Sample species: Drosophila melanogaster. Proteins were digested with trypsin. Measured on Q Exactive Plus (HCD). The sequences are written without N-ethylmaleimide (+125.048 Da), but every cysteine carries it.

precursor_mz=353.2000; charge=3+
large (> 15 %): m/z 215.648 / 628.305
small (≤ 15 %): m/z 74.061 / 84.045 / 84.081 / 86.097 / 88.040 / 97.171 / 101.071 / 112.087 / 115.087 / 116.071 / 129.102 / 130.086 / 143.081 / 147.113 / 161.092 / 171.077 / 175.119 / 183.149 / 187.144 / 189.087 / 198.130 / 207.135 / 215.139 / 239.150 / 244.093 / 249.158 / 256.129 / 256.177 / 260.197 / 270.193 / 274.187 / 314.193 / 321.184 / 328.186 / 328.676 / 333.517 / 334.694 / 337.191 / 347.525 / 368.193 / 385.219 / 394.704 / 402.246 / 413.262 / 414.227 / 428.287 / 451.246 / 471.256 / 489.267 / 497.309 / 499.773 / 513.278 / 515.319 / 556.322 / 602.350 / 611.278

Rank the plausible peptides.
RLDQDVRR
Reliability: secure, 99%
Runners-up: none found

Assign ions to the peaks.
84.045 -> immonium Q-NH3; 86.097 -> immonium L/I; 88.040 -> immonium D; 101.071 -> immonium Q; 112.087 -> immonium R-NH3; 175.119 -> y1; 207.135 -> y3-NH3^2; 215.648 -> y3^2; 244.093 -> int. DQ; 256.177 -> int. VR; 270.193 -> b2; 314.193 -> y2-NH3; 328.186 -> y5-H2O^2; 328.676 -> y5-NH3^2; 337.191 -> y5^2; 347.525 -> parent-NH3^3; 368.193 -> b3-NH3; 385.219 -> b3; 394.704 -> y6^2; 413.262 -> y3-NH3; 451.246 -> y7^2; 513.278 -> b4; 611.278 -> b5-NH3; 628.305 -> b5

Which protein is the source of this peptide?
Leucine-rich PPR motif-containing protein, mitochondrial (bsf, Q9VJ86), residues 67 to 74.

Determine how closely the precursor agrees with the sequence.
m/z calculated: 353.2002. Resulting error: -0.6 ppm.

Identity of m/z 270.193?
mz=270.193; ion=b2; description=the first 2 residues (RL), charge 1+